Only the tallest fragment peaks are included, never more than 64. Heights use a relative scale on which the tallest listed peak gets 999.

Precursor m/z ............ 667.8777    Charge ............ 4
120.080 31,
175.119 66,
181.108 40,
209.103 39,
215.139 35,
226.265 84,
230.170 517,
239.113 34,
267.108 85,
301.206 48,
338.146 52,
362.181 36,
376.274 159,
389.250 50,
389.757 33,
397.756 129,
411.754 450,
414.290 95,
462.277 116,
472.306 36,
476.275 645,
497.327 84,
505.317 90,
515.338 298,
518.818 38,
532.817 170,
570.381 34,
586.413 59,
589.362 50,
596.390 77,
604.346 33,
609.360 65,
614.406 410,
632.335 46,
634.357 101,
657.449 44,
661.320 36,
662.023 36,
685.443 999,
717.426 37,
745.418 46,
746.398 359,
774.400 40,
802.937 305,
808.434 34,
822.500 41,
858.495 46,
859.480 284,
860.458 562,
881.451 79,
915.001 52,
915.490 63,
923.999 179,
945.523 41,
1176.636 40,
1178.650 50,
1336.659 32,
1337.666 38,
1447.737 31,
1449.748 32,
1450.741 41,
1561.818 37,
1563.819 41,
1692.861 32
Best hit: (tmt)-ALTVAHELLC(cam)NK(tmt)PEEEK(tmt)
Assignment confidence: 99%
Modified residues: a TMT 6/10/11-plex tag on the N-terminus, carbamidomethylation on C10, a TMT 6/10/11-plex tag on K12 and a TMT 6/10/11-plex tag on K17; Chemical formula: C109[13C]12H201N26[15N]3O35S; Precursor error: -2.1 ppm; Matched intensity: 83%; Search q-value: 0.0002; Species: Homo sapiens
Interpreted peaks: 181.108 -> internal AH-CO | 209.103 -> internal AH | 215.139 -> internal LT | 230.170 -> tag ion | 239.113 -> internal HE-CO | 267.108 -> internal HE | 301.206 -> b1 | 338.146 -> internal AHE | 376.274 -> y1 | 411.754 -> b6^2 | 414.290 -> b2 | 472.306 -> internal NK(tmt) | 476.275 -> b7^2 | 497.327 -> b3-H2O | 505.317 -> y2 | 515.338 -> b3 | 532.817 -> b8^2 | 586.413 -> a4 | 589.362 -> b9^2 | 596.390 -> b4-H2O | 609.360 -> y6^2 | 614.406 -> b4 | 632.335 -> internal C(cam)NK(tmt) | 634.357 -> y3 | 657.449 -> a5 | 662.023 -> y12^3 | 685.443 -> b5 | 745.418 -> internal LC(cam)NK(tmt) | 746.398 -> y8^2 | 802.937 -> y9^2 | 822.500 -> b6 | 859.480 -> y10^2 | 860.458 -> y5 | 915.001 -> y11-H2O^2 | 915.490 -> y11-NH3^2 | 923.999 -> y11^2

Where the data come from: Species of origin: Homo sapiens. Recorded for this sample: strain: SaOS-2; material: osteosarcoma cells; tmt mix: MST4 overexpression and empty vector control, three replicates each. Proteins were cut into peptides with trypsin. Run on Orbitrap Fusion, fragmented with HCD.